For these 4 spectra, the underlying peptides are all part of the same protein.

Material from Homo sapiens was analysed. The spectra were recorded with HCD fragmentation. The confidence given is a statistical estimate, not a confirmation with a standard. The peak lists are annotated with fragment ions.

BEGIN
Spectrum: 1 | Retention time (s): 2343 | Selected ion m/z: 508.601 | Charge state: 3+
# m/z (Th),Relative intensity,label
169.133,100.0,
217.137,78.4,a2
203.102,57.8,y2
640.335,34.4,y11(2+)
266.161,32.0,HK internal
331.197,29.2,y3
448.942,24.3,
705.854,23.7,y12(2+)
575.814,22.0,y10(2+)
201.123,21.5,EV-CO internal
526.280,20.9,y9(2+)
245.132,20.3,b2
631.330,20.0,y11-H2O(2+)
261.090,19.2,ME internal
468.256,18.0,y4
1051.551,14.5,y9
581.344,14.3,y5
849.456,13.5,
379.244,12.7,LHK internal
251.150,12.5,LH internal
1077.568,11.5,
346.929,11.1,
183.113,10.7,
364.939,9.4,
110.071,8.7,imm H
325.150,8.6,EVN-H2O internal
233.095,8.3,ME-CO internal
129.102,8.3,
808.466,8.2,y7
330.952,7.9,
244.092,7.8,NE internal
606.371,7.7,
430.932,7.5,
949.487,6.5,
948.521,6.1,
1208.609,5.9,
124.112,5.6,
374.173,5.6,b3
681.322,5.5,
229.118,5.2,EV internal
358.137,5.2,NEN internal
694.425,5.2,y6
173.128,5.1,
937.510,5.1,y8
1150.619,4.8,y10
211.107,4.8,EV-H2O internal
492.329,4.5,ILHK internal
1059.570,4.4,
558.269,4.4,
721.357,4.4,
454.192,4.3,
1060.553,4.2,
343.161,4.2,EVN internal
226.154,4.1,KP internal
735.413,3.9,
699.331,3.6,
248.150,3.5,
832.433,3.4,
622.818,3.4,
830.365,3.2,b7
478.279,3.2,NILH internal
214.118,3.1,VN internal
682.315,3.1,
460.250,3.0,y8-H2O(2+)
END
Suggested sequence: LMEVNENILHKPS
Conf.: 0.99

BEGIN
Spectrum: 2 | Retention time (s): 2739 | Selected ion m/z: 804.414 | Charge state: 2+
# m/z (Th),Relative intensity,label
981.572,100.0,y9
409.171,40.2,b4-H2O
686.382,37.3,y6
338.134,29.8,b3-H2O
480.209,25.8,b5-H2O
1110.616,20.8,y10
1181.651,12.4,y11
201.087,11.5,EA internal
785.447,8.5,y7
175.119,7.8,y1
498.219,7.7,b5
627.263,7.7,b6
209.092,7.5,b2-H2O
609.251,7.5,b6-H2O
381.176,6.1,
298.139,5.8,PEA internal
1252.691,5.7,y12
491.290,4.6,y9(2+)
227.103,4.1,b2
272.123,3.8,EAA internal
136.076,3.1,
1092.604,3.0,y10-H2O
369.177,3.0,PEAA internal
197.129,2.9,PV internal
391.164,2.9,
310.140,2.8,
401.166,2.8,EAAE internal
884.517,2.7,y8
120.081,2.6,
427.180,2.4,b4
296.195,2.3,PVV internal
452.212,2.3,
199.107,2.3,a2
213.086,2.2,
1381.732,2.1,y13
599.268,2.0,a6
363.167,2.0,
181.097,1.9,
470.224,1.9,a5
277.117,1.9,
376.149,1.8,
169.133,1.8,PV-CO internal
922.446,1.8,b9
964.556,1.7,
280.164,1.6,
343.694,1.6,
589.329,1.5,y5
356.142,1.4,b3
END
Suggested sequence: EPEAAEPVVPSLVDR
Conf.: 0.99

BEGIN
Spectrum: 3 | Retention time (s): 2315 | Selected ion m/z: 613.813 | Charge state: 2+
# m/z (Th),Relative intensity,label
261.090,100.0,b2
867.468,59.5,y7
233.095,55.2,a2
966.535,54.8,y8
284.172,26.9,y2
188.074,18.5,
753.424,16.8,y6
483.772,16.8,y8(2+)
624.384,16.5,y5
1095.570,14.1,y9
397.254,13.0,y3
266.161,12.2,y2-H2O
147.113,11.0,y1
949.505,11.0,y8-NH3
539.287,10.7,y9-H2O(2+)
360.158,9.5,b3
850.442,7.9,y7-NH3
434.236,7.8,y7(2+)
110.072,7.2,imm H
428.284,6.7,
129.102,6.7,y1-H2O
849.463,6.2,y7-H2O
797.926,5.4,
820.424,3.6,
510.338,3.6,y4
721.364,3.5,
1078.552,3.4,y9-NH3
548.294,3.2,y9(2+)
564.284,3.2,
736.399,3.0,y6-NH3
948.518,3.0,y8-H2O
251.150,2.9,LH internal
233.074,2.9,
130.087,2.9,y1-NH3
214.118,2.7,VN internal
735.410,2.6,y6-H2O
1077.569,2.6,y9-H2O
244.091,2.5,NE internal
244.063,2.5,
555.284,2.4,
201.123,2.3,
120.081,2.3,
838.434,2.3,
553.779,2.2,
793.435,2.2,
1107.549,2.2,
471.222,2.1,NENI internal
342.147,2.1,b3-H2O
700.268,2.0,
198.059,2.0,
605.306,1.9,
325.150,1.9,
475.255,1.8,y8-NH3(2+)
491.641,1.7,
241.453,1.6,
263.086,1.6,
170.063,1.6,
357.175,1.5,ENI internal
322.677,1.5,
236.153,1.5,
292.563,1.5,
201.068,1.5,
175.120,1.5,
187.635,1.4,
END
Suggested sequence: MEVNENILHK
Conf.: 0.99

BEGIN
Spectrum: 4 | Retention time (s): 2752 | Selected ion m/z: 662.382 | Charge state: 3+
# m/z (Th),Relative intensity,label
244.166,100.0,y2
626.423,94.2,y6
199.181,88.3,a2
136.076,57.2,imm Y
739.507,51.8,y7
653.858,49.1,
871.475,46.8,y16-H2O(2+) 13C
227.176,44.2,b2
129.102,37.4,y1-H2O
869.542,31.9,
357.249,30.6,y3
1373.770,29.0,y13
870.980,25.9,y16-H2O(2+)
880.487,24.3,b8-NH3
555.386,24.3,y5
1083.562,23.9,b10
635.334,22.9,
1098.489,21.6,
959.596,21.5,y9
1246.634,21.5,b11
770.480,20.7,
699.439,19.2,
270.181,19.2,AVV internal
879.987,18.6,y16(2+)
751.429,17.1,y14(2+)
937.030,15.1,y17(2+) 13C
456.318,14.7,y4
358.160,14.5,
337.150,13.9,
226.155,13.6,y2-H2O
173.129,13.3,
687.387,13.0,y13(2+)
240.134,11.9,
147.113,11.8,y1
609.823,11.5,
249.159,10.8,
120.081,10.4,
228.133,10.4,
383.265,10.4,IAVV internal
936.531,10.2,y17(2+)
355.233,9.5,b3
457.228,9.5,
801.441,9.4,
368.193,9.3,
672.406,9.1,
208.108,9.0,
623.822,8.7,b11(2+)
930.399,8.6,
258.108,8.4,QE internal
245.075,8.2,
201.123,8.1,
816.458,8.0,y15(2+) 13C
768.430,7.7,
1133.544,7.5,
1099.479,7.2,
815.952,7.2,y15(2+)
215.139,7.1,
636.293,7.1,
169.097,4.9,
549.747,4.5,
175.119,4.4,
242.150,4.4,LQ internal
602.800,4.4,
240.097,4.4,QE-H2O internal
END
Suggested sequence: ILQEKPSTEGYIAVVLPK
Conf.: 0.99

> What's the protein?
Protein Abitram (ABITRAM, Q9NX38).

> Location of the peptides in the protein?
EPEAAEPVVPSLVDR (4-18), LMEVNENILHKPS (119-131), MEVNENILHK (120-129), ILQEKPSTEGYIAVVLPK (132-149).

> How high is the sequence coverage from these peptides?
46/181 residues (25%).